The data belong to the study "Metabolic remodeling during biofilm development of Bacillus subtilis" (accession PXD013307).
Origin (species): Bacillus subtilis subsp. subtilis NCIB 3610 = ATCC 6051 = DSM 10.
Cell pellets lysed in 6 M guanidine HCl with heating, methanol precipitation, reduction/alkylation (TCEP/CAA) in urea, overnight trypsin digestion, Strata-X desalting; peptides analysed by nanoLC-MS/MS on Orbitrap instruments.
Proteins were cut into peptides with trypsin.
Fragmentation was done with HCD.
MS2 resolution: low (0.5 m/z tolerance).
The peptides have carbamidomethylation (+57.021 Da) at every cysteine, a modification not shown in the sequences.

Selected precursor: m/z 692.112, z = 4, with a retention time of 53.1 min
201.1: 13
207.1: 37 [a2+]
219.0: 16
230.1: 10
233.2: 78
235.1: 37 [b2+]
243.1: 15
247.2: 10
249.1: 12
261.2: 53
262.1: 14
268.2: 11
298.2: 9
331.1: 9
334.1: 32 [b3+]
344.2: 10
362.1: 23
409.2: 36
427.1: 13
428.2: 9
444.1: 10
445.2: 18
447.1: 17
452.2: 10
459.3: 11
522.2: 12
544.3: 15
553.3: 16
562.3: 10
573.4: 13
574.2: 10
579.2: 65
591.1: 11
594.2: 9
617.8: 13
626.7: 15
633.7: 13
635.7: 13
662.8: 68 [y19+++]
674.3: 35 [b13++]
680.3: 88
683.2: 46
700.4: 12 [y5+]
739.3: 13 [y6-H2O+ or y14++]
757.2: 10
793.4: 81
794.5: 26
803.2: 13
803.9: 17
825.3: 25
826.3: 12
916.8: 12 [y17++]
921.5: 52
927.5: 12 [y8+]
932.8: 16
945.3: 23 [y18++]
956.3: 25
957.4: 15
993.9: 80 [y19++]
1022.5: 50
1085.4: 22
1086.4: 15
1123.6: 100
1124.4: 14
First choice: SFVM[Oxidation]ADLPGLIEGAHQGVGLGHQFLR
Probability correct: 99%
PTMs: oxidation on M4
Chemical formula: C124H193N35O35S
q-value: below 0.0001
Neutral mass: 2764.419 Da